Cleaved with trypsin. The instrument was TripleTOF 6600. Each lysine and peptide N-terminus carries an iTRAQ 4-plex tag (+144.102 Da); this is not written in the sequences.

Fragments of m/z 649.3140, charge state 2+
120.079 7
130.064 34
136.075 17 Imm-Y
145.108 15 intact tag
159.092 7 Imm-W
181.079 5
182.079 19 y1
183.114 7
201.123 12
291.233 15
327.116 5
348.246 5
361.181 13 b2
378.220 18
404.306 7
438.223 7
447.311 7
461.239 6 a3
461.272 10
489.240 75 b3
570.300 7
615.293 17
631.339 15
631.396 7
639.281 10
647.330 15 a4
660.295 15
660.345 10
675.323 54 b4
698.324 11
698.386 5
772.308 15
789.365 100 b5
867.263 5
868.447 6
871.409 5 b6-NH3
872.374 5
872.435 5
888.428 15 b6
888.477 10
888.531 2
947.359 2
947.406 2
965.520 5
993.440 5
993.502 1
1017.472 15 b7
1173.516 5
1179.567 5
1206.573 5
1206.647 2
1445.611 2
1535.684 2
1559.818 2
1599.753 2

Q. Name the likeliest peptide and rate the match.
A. SEQWNVEVY
Reliability: 99%

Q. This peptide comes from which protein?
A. Ferredoxin--NADP reductase, chloroplastic (COLO4_26135, A0A1R3HYF5), residues 355 to 363; number of other genes with the same peptide: 1.

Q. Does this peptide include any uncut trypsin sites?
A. The peptide contains none.

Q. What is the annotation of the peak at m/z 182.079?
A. Ion: y1. m/z: 182.079. Corresponds to the last residue (Y), charge 1+.

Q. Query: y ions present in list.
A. y1.